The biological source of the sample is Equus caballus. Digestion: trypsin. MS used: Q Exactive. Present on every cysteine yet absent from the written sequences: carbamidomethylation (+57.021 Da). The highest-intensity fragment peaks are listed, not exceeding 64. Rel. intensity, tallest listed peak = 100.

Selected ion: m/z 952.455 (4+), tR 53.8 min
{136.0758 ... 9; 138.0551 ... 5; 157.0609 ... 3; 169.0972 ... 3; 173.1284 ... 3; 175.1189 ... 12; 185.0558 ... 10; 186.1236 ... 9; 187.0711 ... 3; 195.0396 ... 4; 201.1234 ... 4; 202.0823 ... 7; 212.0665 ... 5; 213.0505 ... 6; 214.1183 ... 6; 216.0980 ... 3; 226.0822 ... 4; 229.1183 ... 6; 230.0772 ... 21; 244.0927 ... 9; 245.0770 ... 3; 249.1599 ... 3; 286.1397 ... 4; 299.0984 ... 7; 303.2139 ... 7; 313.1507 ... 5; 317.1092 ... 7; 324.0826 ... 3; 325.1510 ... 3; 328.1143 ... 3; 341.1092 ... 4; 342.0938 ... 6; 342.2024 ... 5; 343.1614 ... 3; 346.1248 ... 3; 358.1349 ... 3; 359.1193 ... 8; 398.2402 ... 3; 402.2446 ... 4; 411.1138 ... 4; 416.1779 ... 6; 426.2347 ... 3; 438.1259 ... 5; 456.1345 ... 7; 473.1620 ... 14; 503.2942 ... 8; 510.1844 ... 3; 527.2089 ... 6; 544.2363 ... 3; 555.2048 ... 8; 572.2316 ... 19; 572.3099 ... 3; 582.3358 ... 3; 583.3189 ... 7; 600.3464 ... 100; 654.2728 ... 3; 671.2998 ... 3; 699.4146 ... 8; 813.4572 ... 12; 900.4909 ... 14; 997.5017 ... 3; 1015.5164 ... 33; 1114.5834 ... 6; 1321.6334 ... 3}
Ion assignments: 175.12 is y1+; 402.24 is y3+; 503.29 is y4+; 600.35 is y5+; 699.41 is y6+; 813.46 is y7+; 900.49 is y8+; 1015.52 is y9+; 1114.58 is y10+; 230.08 is b2+; 359.12 is b3+; 473.16 is b4+; 572.23 is b5+; 671.30 is b6+; 582.34 is y5-H2O+; 583.32 is y5-NH3+; 997.50 is y9-H2O+; 212.07 is b2-H2O+; 213.05 is b2-NH3+; 341.11 is b3-H2O+; 342.09 is b3-NH3+; 456.13 is b4-NH3+; 555.20 is b5-NH3+; 654.27 is b6-NH3+; 202.08 is a2+; 544.24 is a5+; 173.13 is int TV-CO; 186.12 is int NV-CO; 187.07 is int GE; 201.12 is int TV; 214.12 is int NV; 216.10 is int TN; 226.08 is int NE-H2O; 229.12 is int ID; 244.09 is int NE; 245.08 is int DE; 286.14 is int VGE; 299.10 is int N(deam)SN-H2O; 313.15 is int PTN; 317.11 is int N(deam)SN; 325.15 is int ENV-H2O; 328.11 is int DET-H2O; 343.16 is int ENV; 346.12 is int DET; 358.13 is int NEN; 416.18 is int VN(deam)SN; 426.23 is int PTNI; 136.08 is imm(Y)
Proposed sequence: DNENVVGEYSSELEKHQLYIDETVN(deam)SNVPTNIR
Probability: 90%
PTMs: deamidation on N25
Calculated mass: 3805.7919 Da
Explained intensity: 86%
Source protein: Fibrinogen beta chain (FGB, F6PH38)
Position in protein: 168-200
Species: Equus caballus
Order not shown by the fragments: D1-N2, G7-T23, N31-I32